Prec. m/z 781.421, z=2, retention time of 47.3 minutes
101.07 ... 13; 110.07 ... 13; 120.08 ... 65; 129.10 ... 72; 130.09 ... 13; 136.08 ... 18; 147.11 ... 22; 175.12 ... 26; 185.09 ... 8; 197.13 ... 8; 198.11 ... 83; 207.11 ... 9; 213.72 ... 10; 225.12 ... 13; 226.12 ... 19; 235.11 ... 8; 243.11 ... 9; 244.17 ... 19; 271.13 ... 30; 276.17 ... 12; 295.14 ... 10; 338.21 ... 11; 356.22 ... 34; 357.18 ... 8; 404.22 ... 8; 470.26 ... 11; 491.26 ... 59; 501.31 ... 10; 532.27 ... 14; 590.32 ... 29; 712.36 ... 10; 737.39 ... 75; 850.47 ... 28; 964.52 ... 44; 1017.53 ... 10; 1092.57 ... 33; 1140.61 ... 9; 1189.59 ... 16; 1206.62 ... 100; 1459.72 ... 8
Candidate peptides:
#1 LK(glut)NQNIFVSQTR (prob. 90%)
Modified residues: glutarylation on K2; Chemical formula: C68H112N20O22; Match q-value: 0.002; Organism: Mus musculus; Residues the ladder does not order: L1-K2
Peak labels:
mz,ion
175.12,y1
276.17,y2
404.22,y3
491.26,y4
590.32,y5
737.39,y6
850.47,y7
964.52,y8
1092.57,y9
1206.62,y10
356.22,b2
470.26,b3
712.36,b5
1189.59,y10-NH3
338.21,b2-H2O
243.11,internal-NQ
357.18,internal-K(glut)N
101.07,imm(Q)
120.08,imm(F)

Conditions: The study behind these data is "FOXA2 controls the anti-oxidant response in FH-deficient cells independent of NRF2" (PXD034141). Derived from Mus musculus. Conditions of this sample: strain: Fh1-/- clone 1 cell line; material: cells; genotype: Fh1 knockout; time: 48 hours culture; extract: RIME immunoprecipitation, on-bead tryptic digest. The digest was prepared with trypsin. Precursors were fragmented using HCD; instrument: Q Exactive HF.